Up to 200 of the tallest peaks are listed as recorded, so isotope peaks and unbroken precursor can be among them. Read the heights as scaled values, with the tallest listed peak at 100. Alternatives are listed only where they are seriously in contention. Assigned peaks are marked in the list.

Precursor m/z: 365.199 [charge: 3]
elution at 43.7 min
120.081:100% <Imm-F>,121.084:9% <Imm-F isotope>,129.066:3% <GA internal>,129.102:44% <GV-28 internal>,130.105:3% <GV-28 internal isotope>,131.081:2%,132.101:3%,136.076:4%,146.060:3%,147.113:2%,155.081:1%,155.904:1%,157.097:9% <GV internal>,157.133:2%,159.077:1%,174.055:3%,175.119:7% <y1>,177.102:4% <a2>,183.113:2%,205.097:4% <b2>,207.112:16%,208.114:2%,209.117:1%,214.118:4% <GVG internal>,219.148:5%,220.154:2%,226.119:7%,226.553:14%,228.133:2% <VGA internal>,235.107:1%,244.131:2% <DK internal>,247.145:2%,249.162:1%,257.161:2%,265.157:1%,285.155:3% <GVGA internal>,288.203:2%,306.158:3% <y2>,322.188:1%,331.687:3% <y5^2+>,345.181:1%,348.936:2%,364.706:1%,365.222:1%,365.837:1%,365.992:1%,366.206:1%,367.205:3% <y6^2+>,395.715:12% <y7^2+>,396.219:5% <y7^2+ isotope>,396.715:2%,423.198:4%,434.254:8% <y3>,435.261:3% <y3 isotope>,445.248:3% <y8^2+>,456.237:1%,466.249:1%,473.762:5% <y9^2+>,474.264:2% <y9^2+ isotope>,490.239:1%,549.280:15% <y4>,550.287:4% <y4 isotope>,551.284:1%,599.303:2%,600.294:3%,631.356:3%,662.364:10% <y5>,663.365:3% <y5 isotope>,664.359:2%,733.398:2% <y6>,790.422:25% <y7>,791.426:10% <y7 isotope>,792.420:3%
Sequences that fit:
#1 FGVGAIDKMR: 99%
PTMs: none
Calculated mass: 1092.5750 Da
Protein: Alcohol dehydrogenase, class IV (Ferpe_1767, H9UE77)
Position in protein: 22-31
Taxon: Fervidobacterium pennivorans
Measured neutral mass: 1092.575 Da
Order not shown by the fragments: none

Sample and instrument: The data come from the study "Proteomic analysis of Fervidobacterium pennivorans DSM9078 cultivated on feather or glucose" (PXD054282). The analysed material came from Fervidobacterium pennivorans DSM 9078. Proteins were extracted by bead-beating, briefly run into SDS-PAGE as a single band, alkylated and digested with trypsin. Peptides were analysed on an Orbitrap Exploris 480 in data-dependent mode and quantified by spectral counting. Sample details: strain: DSM 9078; genome: CP003260. Enzyme used for proteolysis: trypsin. Instrument for these spectra: Orbitrap Exploris 480.